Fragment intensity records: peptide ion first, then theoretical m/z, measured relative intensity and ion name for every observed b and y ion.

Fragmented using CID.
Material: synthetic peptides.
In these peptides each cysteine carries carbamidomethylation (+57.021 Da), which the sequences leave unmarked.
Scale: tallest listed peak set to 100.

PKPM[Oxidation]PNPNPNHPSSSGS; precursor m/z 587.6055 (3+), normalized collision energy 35
1. MZ 226.155 INT 13 b2
2. MZ 323.208 INT 1 b3
3. MZ 341.173 INT 7 b6^2
4. MZ 389.699 INT 7 b7^2
5. MZ 424.167 INT 18 y5
6. MZ 435.191 INT 28 y9^2
7. MZ 446.721 INT 100 b8^2
8. MZ 470.243 INT 9 b4
9. MZ 492.212 INT 4 y10^2
10. MZ 495.247 INT 9 b9^2
11. MZ 521.220 INT 28 y6
12. MZ 540.739 INT 40 y11^2
13. MZ 552.269 INT 35 b10^2
14. MZ 567.296 INT 13 b5
15. MZ 620.798 INT 19 b11^2
16. MZ 646.287 INT 6 y13^2
17. MZ 658.279 INT 4 y7
18. MZ 669.325 INT 1 b12^2
19. MZ 681.339 INT 24 b6
20. MZ 712.841 INT 4 b13^2
21. MZ 756.357 INT 12 b14^2
22. MZ 768.331 INT 62 y15^2
23. MZ 772.322 INT 7 y8
24. MZ 778.392 INT 3 b7
25. MZ 799.873 INT 25 b15^2
26. MZ 828.383 INT 69 b16^2
27. MZ 832.378 INT 3 y16^2
28. MZ 869.375 INT 82 y9
29. MZ 892.435 INT 15 b8
30. MZ 1080.470 INT 3 y11

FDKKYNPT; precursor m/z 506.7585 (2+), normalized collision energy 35
1. MZ 217.118 INT 82 y2
2. MZ 263.103 INT 24 b2
3. MZ 331.161 INT 7 y3
4. MZ 375.711 INT 100 y6^2
5. MZ 391.198 INT 4 b3
6. MZ 398.703 INT 4 b6^2
7. MZ 433.224 INT 35 y7^2
8. MZ 447.229 INT 40 b7^2
9. MZ 494.225 INT 2 y4
10. MZ 519.293 INT 6 b4
11. MZ 622.320 INT 24 y5
12. MZ 682.356 INT 13 b5
13. MZ 750.414 INT 40 y6
14. MZ 796.399 INT 54 b6
15. MZ 865.441 INT 7 y7
16. MZ 893.452 INT 1 b7

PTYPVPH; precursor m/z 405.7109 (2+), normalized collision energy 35
1. MZ 156.077 INT 11 y1
2. MZ 199.108 INT 35 b2
3. MZ 225.129 INT 2 y4^2
4. MZ 253.130 INT 55 y2
5. MZ 306.661 INT 9 y5^2
6. MZ 352.198 INT 5 y3
7. MZ 357.184 INT 4 y6^2
8. MZ 362.171 INT 37 b3
9. MZ 449.251 INT 72 y4
10. MZ 459.224 INT 5 b4
11. MZ 558.292 INT 28 b5
12. MZ 612.314 INT 100 y5
13. MZ 655.345 INT 13 b6
14. MZ 713.362 INT 19 y6

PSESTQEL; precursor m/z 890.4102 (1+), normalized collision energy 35
1. MZ 314.135 INT 13 b3
2. MZ 389.203 INT 5 y3
3. MZ 401.167 INT 16 b4
4. MZ 490.251 INT 6 y4
5. MZ 502.214 INT 9 b5
6. MZ 577.283 INT 19 y5
7. MZ 630.273 INT 54 b6
8. MZ 706.325 INT 20 y6
9. MZ 759.316 INT 100 b7
10. MZ 793.357 INT 2 y7

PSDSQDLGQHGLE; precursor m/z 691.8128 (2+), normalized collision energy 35
1. MZ 261.145 INT 8 y2
2. MZ 300.119 INT 30 b3
3. MZ 318.166 INT 5 y3
4. MZ 320.656 INT 5 y6^2
5. MZ 377.198 INT 5 y7^2
6. MZ 387.151 INT 8 b4
7. MZ 434.712 INT 3 y8^2
8. MZ 455.225 INT 30 y4
9. MZ 498.741 INT 8 y9^2
10. MZ 515.210 INT 24 b5
11. MZ 533.233 INT 43 b10^2
12. MZ 542.257 INT 16 y10^2
13. MZ 561.744 INT 62 b11^2
14. MZ 583.283 INT 14 y5
15. MZ 599.770 INT 24 y11^2
16. MZ 618.286 INT 100 b12^2
17. MZ 630.237 INT 73 b6
18. MZ 640.305 INT 59 y6
19. MZ 643.286 INT 38 y12^2
20. MZ 743.321 INT 24 b7
21. MZ 753.389 INT 51 y7
22. MZ 800.342 INT 14 b8
23. MZ 868.416 INT 30 y8
24. MZ 928.401 INT 19 b9
25. MZ 996.474 INT 8 y9
26. MZ 1065.460 INT 19 b10
27. MZ 1083.506 INT 19 y10
28. MZ 1122.481 INT 8 b11
29. MZ 1198.533 INT 14 y11
30. MZ 1285.566 INT 11 y12

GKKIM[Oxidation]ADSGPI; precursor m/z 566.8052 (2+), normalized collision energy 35
1. MZ 186.124 INT 8 b2
2. MZ 229.155 INT 75 y2
3. MZ 286.176 INT 18 y3
4. MZ 287.673 INT 2 b5^2
5. MZ 314.219 INT 5 b3
6. MZ 373.208 INT 33 y4
7. MZ 427.303 INT 26 b4
8. MZ 452.731 INT 9 b9^2
9. MZ 474.247 INT 7 y9^2
10. MZ 488.235 INT 29 y5
11. MZ 501.258 INT 59 b10^2
12. MZ 538.294 INT 12 y10^2
13. MZ 559.272 INT 23 y6
14. MZ 574.338 INT 8 b5
15. MZ 645.375 INT 15 b6
16. MZ 706.308 INT 23 y7
17. MZ 760.402 INT 100 b7
18. MZ 819.392 INT 11 y8
19. MZ 847.434 INT 22 b8
20. MZ 904.456 INT 59 b9
21. MZ 947.487 INT 28 y9

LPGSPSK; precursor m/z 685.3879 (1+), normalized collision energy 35
1. MZ 211.144 INT 2 b2
2. MZ 234.145 INT 9 y2
3. MZ 268.166 INT 2 b3
4. MZ 331.198 INT 100 y3
5. MZ 355.198 INT 25 b4
6. MZ 418.230 INT 43 y4
7. MZ 452.250 INT 7 b5
8. MZ 475.251 INT 59 y5
9. MZ 539.282 INT 31 b6
10. MZ 572.304 INT 80 y6

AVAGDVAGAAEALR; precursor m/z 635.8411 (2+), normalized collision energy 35
1. MZ 242.150 INT 4 b3
2. MZ 288.203 INT 6 y2
3. MZ 299.171 INT 2 b4
4. MZ 344.193 INT 2 y7^2
5. MZ 359.240 INT 14 y3
6. MZ 379.711 INT 1 y8^2
7. MZ 414.198 INT 20 b5
8. MZ 429.246 INT 1 y9^2
9. MZ 486.759 INT 3 y10^2
10. MZ 488.283 INT 26 y4
11. MZ 513.267 INT 43 b6
12. MZ 515.270 INT 4 y11^2
13. MZ 550.788 INT 34 y12^2
14. MZ 559.320 INT 39 y5
15. MZ 584.304 INT 50 b7
16. MZ 600.323 INT 10 y13^2
17. MZ 630.357 INT 4 y6
18. MZ 641.325 INT 5 b8
19. MZ 687.378 INT 100 y7
20. MZ 712.362 INT 23 b9
21. MZ 758.416 INT 97 y8
22. MZ 783.400 INT 28 b10
23. MZ 857.484 INT 23 y9
24. MZ 912.442 INT 13 b11
25. MZ 972.511 INT 8 y10
26. MZ 983.479 INT 8 b12
27. MZ 1029.532 INT 16 y11
28. MZ 1096.563 INT 10 b13
29. MZ 1100.569 INT 17 y12

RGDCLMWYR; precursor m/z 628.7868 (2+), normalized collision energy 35
1. MZ 214.130 INT 4 b2
2. MZ 329.157 INT 54 b3
3. MZ 338.182 INT 4 y2
4. MZ 384.697 INT 2 y5^2
5. MZ 489.187 INT 7 b4
6. MZ 524.262 INT 13 y3
7. MZ 541.731 INT 4 b8^2
8. MZ 602.271 INT 11 b5
9. MZ 655.302 INT 9 y4
10. MZ 733.312 INT 48 b6
11. MZ 768.386 INT 9 y5
12. MZ 919.391 INT 50 b7
13. MZ 928.417 INT 100 y6
14. MZ 1043.444 INT 9 y7
15. MZ 1082.455 INT 33 b8
16. MZ 1100.465 INT 28 y8

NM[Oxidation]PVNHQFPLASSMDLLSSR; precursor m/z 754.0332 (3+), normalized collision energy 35
1. MZ 262.086 INT 9 b2
2. MZ 345.693 INT 1 y6^2
3. MZ 349.183 INT 8 y3
4. MZ 359.138 INT 1 b3
5. MZ 419.187 INT 3 b7^2
6. MZ 454.729 INT 7 y8^2
7. MZ 458.207 INT 4 b4
8. MZ 462.267 INT 9 y4
9. MZ 492.721 INT 7 b8^2
10. MZ 498.245 INT 3 y9^2
11. MZ 533.763 INT 3 y10^2
12. MZ 541.248 INT 5 b9^2
13. MZ 572.250 INT 4 b5
14. MZ 575.351 INT 7 y5
15. MZ 590.306 INT 2 y11^2
16. MZ 597.790 INT 12 b10^2
17. MZ 633.308 INT 28 b11^2
18. MZ 638.832 INT 27 y12^2
19. MZ 676.824 INT 14 b12^2
20. MZ 690.378 INT 17 y6
21. MZ 709.309 INT 7 b6
22. MZ 712.366 INT 6 y13^2
23. MZ 720.340 INT 9 b13^2
24. MZ 776.395 INT 5 y14^2
25. MZ 785.861 INT 7 b14^2
26. MZ 821.419 INT 12 y7
27. MZ 837.367 INT 5 b7
28. MZ 843.374 INT 19 b15^2
29. MZ 844.925 INT 3 y15^2
30. MZ 899.916 INT 29 b16^2
31. MZ 901.946 INT 7 y16^2
32. MZ 908.451 INT 14 y8
33. MZ 951.481 INT 4 y17^2
34. MZ 956.458 INT 22 b17^2
35. MZ 984.436 INT 16 b8
36. MZ 995.483 INT 24 y9
37. MZ 999.974 INT 100 b18^2
38. MZ 1043.490 INT 3 b19^2
39. MZ 1066.520 INT 12 y10
40. MZ 1081.488 INT 2 b9
41. MZ 1179.604 INT 2 y11
42. MZ 1194.572 INT 1 b10
43. MZ 1265.609 INT 1 b11
44. MZ 1276.657 INT 5 y12

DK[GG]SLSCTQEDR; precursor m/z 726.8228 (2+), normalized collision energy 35
1. MZ 290.146 INT 11 y2
2. MZ 358.172 INT 19 b2
3. MZ 419.188 INT 8 y3
4. MZ 445.204 INT 18 b3
5. MZ 448.182 INT 1 y7^2
6. MZ 547.247 INT 17 y4
7. MZ 548.240 INT 3 y9^2
8. MZ 558.288 INT 26 b4
9. MZ 582.253 INT 1 b9^2
10. MZ 645.320 INT 20 b5
11. MZ 648.295 INT 29 y5
12. MZ 669.309 INT 59 y10^2
13. MZ 805.351 INT 9 b6
14. MZ 808.325 INT 33 y6
15. MZ 895.357 INT 100 y7
16. MZ 906.399 INT 7 b7
17. MZ 1008.441 INT 38 y8
18. MZ 1034.457 INT 9 b8
19. MZ 1095.474 INT 90 y9
20. MZ 1163.500 INT 11 b9
21. MZ 1278.527 INT 11 b10

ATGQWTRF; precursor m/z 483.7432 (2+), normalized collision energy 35
1. MZ 166.086 INT 15 y1
2. MZ 173.092 INT 29 b2
3. MZ 305.161 INT 3 y4^2
4. MZ 322.187 INT 33 y2
5. MZ 358.172 INT 27 b4
6. MZ 369.190 INT 8 y5^2
7. MZ 397.701 INT 36 y6^2
8. MZ 401.204 INT 35 b7^2
9. MZ 423.235 INT 50 y3
10. MZ 448.225 INT 29 y7^2
11. MZ 544.251 INT 18 b5
12. MZ 609.314 INT 100 y4
13. MZ 645.299 INT 9 b6
14. MZ 737.373 INT 12 y5
15. MZ 794.394 INT 88 y6
16. MZ 801.400 INT 27 b7

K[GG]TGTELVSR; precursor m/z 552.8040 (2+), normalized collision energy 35
1. MZ 175.119 INT 7 y1
2. MZ 262.151 INT 27 y2
3. MZ 316.156 INT 1 b5^2
4. MZ 344.193 INT 21 b2
5. MZ 352.701 INT 1 y6^2
6. MZ 361.219 INT 18 y3
7. MZ 372.698 INT 3 b6^2
8. MZ 381.211 INT 2 y7^2
9. MZ 401.214 INT 4 b3
10. MZ 422.232 INT 4 b7^2
11. MZ 431.735 INT 6 y8^2
12. MZ 465.748 INT 2 b8^2
13. MZ 474.303 INT 25 y4
14. MZ 502.262 INT 13 b4
15. MZ 603.346 INT 14 y5
16. MZ 631.305 INT 6 b5
17. MZ 704.394 INT 19 y6
18. MZ 744.389 INT 9 b6
19. MZ 761.415 INT 100 y7
20. MZ 843.457 INT 24 b7
21. MZ 862.463 INT 20 y8
22. MZ 930.489 INT 6 b8

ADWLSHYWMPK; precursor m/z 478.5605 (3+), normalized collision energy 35
1. MZ 187.071 INT 8 b2
2. MZ 244.166 INT 2 y2
3. MZ 355.666 INT 2 b6^2
4. MZ 373.151 INT 4 b3
5. MZ 375.206 INT 1 y3
6. MZ 431.207 INT 2 y6^2
7. MZ 531.266 INT 11 y8^2
8. MZ 561.285 INT 2 y4
9. MZ 624.305 INT 100 y9^2
10. MZ 681.819 INT 13 y10^2
11. MZ 724.349 INT 6 y5